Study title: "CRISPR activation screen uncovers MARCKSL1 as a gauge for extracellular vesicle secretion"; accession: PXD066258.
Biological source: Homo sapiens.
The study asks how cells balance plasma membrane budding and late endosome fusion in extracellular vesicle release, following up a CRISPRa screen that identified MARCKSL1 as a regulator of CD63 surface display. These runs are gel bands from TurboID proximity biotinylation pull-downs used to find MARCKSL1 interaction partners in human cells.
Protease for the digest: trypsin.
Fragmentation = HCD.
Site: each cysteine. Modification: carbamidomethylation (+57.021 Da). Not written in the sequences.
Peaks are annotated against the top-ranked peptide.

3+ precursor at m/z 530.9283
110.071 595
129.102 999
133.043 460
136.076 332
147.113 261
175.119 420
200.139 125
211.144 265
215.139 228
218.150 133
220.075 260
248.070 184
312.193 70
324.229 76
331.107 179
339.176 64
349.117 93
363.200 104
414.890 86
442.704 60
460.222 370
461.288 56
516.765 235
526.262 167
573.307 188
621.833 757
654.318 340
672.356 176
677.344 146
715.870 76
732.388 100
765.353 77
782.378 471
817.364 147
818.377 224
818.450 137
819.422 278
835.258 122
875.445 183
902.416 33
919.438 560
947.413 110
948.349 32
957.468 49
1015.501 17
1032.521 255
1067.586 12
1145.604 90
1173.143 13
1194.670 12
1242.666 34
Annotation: 110.07 imm. H | 133.04 a1 | 136.08 imm. Y | 175.12 y1 | 211.14 internal-PL | 220.08 a2 | 248.07 b2 | 312.19 internal-TPL | 324.23 internal-PLL | 331.11 b3-H2O | 349.12 b3 | 363.20 y3 | 414.89 y10³⁺ | 460.22 y7²⁺ | 461.29 internal-PLLH | 516.77 y8²⁺ | 526.26 y4 | 573.31 y9²⁺ | 621.83 y10²⁺ | 654.32 y5 | 672.36 y11²⁺ | 715.87 y12²⁺ | 765.35 y6-NH3 | 782.38 y6 | 902.42 y7-NH3 | 919.44 y7 | 1015.50 y8-NH3 | 1032.52 y8 | 1145.60 y9 | 1242.67 y10
Rank 1: CSTPLLHQQYTSR
Confidence: high
Modifications: only the fixed ones | Cleavages seen: 11 of 12 | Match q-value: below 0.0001 | Source protein: Chromodomain-helicase-DNA-binding protein 8 (CHD8, Q9HCK8) | Organism: Homo sapiens | Order not fixed by the main ion series: T11-S12